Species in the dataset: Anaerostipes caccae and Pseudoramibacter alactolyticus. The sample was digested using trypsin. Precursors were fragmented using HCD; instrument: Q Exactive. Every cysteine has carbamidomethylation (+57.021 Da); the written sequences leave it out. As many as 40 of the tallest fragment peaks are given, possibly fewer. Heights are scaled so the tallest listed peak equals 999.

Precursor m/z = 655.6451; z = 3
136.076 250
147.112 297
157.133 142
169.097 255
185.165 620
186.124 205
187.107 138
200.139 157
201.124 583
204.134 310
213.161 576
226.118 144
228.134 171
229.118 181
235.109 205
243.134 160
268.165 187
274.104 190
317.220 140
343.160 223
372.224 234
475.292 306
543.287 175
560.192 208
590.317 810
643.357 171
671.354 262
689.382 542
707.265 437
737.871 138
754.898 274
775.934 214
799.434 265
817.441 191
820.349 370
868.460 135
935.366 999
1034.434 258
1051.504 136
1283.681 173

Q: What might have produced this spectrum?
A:
1. DFCHFIDVNQVDGTIGK: near certain

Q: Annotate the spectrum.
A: b(7) 935.366 | y(6) 590.317 | y(4)-NH3 2+ 201.124 | y(7) 689.382 | b(5) 707.265 | b(6) 820.349 | y(2) 204.134 | y(5) 475.292 | y(1) 147.112 | y(8)-H2O 799.434 | b(8) 1034.434 | internal QVD 343.160 | b(4) 560.192 | y(2)-H2O 186.124 | a(2) 235.109 | y(8) 817.441 | internal DGT 274.104 | internal ID 229.118 | internal QV 228.134 | internal QV-CO 200.139 | y(3) 317.220 | y(2)-NH3 187.107

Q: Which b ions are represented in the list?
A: b4, b5, b6, b7 and b8.

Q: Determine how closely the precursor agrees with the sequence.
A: That is an error of +1.9 ppm, since the calculated m/z is 655.6439.

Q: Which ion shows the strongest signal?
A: At m/z 935.366: b(7), corresponding to the first 7 residues (DFCHFID), charge 1+.